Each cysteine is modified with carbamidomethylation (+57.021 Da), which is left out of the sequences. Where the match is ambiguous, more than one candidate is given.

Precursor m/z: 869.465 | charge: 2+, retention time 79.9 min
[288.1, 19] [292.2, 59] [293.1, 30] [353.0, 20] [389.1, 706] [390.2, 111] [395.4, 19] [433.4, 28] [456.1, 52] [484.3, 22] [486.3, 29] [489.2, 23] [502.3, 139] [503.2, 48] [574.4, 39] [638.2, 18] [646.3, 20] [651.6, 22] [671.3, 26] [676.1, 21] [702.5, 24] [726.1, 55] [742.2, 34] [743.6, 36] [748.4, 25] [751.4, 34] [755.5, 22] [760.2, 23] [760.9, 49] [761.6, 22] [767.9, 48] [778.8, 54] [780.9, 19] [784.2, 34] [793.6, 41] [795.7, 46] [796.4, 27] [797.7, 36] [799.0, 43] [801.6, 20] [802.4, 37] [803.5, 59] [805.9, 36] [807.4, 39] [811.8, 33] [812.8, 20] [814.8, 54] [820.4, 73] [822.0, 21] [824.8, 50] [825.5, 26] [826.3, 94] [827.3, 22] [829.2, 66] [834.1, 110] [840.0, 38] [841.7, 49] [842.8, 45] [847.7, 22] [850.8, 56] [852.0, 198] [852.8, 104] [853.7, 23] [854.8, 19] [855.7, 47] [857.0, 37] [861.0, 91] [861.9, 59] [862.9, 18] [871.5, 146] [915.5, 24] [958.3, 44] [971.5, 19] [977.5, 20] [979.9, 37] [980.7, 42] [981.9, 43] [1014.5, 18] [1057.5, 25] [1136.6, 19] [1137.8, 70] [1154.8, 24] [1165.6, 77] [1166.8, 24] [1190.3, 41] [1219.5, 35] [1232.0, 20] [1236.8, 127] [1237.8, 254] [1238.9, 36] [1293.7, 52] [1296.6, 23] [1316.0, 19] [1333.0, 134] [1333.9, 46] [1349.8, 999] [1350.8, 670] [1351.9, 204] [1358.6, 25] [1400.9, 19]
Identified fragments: 1349.8: b12; 389.1: y3; 1350.8: b12 isotope; 502.3: y4; 1236.8: b11; 390.2: y3 isotope; 834.1: y14^2+; 1137.8: b10; 292.2: y2; 1293.7: y11; 503.2: y4 isotope; 574.4: b5; 847.7: b7-H2O
Potential peptides:
  AFILEKYNGTVIPSW (very strong)
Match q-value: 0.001 | Order taken from the database: F2-L4, K6-T10, S14-W15

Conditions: Cleavage enzyme: trypsin. Measurements were performed with LTQ Orbitrap Elite as the instrument. Fragment m/z values are accurate only to about 0.5.